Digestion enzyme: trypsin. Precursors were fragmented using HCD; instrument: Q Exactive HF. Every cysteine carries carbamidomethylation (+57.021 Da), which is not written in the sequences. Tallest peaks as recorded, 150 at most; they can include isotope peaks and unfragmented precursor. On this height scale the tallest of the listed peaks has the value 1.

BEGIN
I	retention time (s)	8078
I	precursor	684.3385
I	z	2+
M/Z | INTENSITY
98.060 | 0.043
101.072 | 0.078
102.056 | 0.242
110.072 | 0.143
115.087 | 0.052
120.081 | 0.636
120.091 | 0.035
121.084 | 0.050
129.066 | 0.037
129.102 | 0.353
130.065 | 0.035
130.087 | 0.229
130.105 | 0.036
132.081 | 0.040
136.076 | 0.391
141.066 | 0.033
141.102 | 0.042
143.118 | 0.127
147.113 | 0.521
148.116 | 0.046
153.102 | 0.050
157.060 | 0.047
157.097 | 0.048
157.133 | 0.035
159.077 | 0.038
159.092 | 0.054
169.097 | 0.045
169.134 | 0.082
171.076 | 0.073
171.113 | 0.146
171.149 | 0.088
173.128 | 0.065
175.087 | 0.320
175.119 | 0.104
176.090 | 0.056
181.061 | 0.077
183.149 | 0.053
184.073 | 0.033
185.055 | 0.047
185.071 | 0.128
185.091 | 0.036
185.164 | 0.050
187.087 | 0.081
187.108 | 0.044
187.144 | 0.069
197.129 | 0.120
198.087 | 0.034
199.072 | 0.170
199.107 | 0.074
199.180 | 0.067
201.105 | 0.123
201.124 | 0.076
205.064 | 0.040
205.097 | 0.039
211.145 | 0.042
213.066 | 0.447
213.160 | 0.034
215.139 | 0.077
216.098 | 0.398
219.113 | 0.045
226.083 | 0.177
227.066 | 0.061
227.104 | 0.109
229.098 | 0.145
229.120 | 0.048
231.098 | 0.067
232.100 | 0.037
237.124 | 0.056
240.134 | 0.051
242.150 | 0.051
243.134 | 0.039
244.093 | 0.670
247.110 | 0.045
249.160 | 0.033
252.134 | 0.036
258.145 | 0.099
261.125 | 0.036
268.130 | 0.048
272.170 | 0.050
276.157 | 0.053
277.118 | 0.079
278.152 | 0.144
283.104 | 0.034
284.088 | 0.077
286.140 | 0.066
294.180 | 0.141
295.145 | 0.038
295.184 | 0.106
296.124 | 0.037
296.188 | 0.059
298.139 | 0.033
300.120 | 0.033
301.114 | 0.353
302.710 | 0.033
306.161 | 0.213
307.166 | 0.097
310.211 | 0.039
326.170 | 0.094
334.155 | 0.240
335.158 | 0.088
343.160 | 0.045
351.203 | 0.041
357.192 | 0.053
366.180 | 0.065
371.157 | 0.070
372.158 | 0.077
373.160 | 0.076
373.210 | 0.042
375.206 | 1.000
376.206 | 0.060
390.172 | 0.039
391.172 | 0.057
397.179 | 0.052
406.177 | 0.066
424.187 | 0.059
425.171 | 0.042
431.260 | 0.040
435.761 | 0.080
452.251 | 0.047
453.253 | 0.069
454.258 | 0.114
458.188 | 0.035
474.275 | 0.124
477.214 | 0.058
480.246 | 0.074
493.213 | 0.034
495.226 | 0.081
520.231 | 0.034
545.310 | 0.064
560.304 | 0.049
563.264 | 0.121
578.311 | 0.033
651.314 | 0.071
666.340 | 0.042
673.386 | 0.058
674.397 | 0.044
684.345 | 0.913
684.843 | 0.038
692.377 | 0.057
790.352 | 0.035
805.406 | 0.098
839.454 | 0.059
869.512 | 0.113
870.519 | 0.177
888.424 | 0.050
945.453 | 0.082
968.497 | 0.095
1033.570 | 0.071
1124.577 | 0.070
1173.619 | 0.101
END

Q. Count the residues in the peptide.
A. It contains 12 residues.

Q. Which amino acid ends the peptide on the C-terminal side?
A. The residue is lysine (K).

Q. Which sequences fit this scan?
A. NEGVEFFAVPMK [99%]

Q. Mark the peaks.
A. y(1) at 147.113; y(2) at 278.152; y(3) at 375.206; y(4) at 474.275; y(5) at 545.310; y(6) at 692.377; y(7) at 839.454; y(8) at 968.497; y(10) at 1124.577; b(2) at 244.093; b(3) at 301.114; y(1)-H2O at 129.102; y(1)-NH3 at 130.087; y(2)-NH3 at 261.125; b(2)-H2O at 226.083; b(2)-NH3 at 227.066; b(3)-H2O at 283.104; b(3)-NH3 at 284.088; a(2) at 216.098; int(EGV-H2O) at 268.130; int(EGV) at 286.140; int(FFA) at 366.180; int(EFF-H2O) at 406.177; int(EFF) at 424.187; int(EFFA) at 495.226; imm E at 102.056; imm F at 120.081; imm F+i at 121.084; y(1)-H2O+i at 130.105; y(1)+i at 148.116; y(3)+i at 376.206